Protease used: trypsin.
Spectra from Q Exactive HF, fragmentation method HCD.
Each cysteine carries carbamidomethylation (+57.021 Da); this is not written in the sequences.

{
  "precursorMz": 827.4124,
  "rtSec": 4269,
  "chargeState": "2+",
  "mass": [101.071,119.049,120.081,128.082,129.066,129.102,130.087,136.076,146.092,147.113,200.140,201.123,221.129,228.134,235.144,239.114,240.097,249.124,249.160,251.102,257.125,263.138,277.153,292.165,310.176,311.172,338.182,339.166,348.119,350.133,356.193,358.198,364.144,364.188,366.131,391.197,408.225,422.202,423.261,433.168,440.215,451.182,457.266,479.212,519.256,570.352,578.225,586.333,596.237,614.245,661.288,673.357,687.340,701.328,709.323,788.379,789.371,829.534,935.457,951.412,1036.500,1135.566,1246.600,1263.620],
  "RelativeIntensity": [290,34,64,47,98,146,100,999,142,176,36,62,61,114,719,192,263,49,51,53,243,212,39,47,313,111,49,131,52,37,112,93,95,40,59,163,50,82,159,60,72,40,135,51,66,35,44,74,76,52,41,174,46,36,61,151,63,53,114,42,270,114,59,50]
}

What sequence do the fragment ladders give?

The neutral mass calculated from the precursor m/z 827.4124 and charge 2+ is 1652.810 Da.

The y series is read from the C-terminus and starts from water plus a proton (19.018):
y1 147.113: +128.095 = K
y2 310.176: +163.063 = Y
y3 423.261: +113.085 = L/I
y5 673.357: +250.096 = tentatively S + Y, order unknown
y6 788.379: +115.022 = D
y7 935.457: +147.078 = F
y8 1036.500: +101.043 = T
y9 1135.566: +99.066 = V
y10 1263.620: +128.054 = Q
Subtracting the last y ion from MH+: 390.20 = a stretch that the mass alone does not identify

b ladder, starting at 1.007 for a proton, read from the N-terminus:
b2 263.138: +262.131 = tentatively V + Y, order unknown
b3 391.197: +128.059 = Q
b4 519.256: +128.059 = Q

That gives {262.131}QQVTFD{250.096}LYK; these steps do not settle the rest. Leu and Ile weigh the same, so both are written L.

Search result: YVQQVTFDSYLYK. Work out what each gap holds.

YV accounts for the 262.131 gap (calc. 262.132).
SY accounts for the 250.096 gap (calc. 250.095).
Total: 1652.809 Da calculated, 1652.810 Da from the precursor.

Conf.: very high
Explained peaks: y1 (147.11), y2 (310.18), y3 (423.26), y5 (673.36), y6 (788.38), y7 (935.46), y8 (1036.50), y9 (1135.57), y10 (1263.62), b2 (263.14), b3 (391.20), b4 (519.26), y1-H2O (129.10), y1-NH3 (130.09), y2-H2O (292.17), y10-NH3 (1246.60), y11-H2O 2+ (687.34), a2 (235.14), internal VQ-CO (200.14), internal VT (201.12), internal TF-CO (221.13), internal VQ (228.13), internal TF (249.12), internal YL-CO (249.16), internal SY (251.10), internal QQ (257.13), internal YL (277.15), internal DSY-H2O (348.12), internal FDS (350.13), internal VQQ (356.19), internal SYL (364.19), internal DSY (366.13), internal YLY (440.22), internal TFDS (451.18), internal DSYL (479.21), immonium Q (101.07), immonium F (120.08), immonium Y (136.08)